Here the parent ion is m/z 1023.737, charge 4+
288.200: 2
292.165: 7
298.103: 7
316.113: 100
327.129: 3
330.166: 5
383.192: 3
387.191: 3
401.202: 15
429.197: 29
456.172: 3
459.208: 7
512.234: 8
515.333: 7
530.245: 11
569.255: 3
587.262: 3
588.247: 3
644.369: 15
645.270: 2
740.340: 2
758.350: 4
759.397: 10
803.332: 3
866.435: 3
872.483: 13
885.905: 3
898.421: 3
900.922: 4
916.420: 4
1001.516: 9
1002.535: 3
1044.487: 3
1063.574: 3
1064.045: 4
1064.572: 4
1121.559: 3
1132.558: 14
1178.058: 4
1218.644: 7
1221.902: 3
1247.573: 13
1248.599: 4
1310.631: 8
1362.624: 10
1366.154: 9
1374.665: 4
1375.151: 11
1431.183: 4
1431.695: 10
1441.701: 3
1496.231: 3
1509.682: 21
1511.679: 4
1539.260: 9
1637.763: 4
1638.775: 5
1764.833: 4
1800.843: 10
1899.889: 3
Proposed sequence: [+42.0106]-SEGITDIEESQIQTNYDKVVYKFDDMELDENLLR (0.99)
Formula: C177H275N43O66S
Monoisotopic mass: 4090.9205 Da
Bonds covered: 23 of 33
Protein: ATP-dependent RNA helicase eIF4A (TIF1, P10081)
Organism: Saccharomyces cerevisiae
Measured neutral mass: 4090.919 Da
Fragment assignments: 288.20 [y(2)+] | 292.17 [internal-YK] | 298.10 [b(3)-H2O+] | 316.11 [b(3)+] | 330.17 [internal-ITD] | 401.20 [a(4)+] | 429.20 [b(4)+] | 459.21 [internal-TDIE] | 512.23 [b(5)-H2O+] | 515.33 [y(4)+] | 530.25 [b(5)+] | 644.37 [y(5)+] | 645.27 [b(6)+] | 740.34 [b(7)-H2O+] | 758.35 [b(7)+] | 759.40 [y(6)+] | 872.48 [y(7)+] | 900.92 [y(14)++] | 1001.52 [y(8)+] | 1064.05 [y(17)++] | 1121.56 [y(18)++] | 1132.56 [y(9)+] | 1221.90 [y(30)+++] | 1247.57 [y(10)+] | 1310.63 [y(21)++] | 1362.62 [y(11)+] | 1366.15 [y(22)-NH3++] | 1374.67 [y(22)++] | 1431.18 [y(23)++] | 1431.70 [y(23)++ M+1] | 1509.68 [y(12)+] | 1637.76 [y(13)+] | 1638.78 [y(13)+ M+1] | 1800.84 [y(14)+] | 1899.89 [y(15)+]

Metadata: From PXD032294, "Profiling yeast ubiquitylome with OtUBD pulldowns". The sample is from Saccharomyces cerevisiae. The sample: material: whole cell lysate, affinity pulldown eluate; medium: YPD; time: mid-exponential phase. The proteins were cleaved with trypsin. MS/MS acquired on Q Exactive.